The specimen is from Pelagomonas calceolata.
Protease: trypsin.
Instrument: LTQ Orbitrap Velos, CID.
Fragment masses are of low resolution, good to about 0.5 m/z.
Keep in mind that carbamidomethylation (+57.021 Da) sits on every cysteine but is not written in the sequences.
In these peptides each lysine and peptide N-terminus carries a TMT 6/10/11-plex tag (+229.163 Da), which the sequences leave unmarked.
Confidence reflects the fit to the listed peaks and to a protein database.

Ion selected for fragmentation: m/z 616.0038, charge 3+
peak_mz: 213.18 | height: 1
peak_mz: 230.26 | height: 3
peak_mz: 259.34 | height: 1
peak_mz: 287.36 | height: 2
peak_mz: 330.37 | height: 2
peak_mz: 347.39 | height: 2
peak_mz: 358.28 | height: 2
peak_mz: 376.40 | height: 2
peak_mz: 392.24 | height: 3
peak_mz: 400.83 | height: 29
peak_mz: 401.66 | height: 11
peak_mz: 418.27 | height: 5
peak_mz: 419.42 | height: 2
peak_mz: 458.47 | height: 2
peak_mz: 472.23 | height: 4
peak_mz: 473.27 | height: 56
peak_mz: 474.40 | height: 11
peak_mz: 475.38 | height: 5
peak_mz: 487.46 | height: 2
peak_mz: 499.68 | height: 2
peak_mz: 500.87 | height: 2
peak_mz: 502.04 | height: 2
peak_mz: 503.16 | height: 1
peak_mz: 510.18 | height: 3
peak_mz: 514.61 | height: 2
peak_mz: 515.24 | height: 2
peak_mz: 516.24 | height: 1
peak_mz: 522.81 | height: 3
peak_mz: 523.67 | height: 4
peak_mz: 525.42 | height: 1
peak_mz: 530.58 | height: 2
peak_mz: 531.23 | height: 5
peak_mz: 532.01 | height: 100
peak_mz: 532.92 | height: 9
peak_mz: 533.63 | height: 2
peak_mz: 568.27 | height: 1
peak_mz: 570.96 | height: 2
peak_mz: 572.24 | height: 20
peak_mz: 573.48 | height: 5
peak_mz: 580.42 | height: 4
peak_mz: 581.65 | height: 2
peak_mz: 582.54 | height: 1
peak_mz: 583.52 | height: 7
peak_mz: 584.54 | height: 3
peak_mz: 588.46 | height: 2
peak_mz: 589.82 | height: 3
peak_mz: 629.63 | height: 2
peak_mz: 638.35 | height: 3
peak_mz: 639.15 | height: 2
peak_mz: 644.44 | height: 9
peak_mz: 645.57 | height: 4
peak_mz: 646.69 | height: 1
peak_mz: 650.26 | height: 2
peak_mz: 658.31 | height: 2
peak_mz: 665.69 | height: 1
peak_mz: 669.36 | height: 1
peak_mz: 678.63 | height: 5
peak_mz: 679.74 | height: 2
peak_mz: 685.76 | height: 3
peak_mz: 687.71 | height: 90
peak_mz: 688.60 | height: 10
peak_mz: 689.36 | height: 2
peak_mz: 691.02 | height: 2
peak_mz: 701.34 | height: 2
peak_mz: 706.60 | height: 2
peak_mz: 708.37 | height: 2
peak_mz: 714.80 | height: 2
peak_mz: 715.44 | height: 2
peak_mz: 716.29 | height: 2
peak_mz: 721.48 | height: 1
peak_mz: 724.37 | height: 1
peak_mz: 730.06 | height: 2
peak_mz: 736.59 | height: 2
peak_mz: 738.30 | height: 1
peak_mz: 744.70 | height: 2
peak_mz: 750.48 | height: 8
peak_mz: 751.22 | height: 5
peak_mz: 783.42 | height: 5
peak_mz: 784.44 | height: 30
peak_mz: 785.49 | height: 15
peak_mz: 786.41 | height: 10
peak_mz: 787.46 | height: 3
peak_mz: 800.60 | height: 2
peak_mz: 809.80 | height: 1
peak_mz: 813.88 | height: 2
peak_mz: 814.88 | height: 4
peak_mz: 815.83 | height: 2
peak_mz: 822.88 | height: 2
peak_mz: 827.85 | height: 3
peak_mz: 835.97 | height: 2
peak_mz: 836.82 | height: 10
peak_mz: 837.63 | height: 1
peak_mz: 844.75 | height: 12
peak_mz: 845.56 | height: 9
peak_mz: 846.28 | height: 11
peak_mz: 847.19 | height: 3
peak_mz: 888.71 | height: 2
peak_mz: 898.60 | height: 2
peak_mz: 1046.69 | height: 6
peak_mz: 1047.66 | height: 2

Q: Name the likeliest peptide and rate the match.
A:
1) GADVPDFDRLLAATR | 0.99

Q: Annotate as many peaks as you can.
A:
- y4, 418.27
- y6, 644.44
- y7++, 400.83
- y9++, 532.01
- y12++, 687.71
- b1, 287.36
- b2, 358.28
- b3, 473.27
- b4, 572.24
- b6, 784.44
- b12++, 750.48
- b14++, 836.82
- b3 iso1, 474.40
- y6 iso1, 645.57
- b6 iso1, 785.49

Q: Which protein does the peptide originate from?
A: IFT81 calponin homology domain-containing protein (PECAL_4P08300, A0A8J2X415), residues 200 to 214.

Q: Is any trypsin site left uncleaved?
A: Uncut after R9; total 1.

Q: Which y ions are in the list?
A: y4, y6, y7, y9 and y12.

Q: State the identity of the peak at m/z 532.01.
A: At m/z 532.01: y9++, corresponding to the last 9 residues (FDRLLAATR), charge 2+.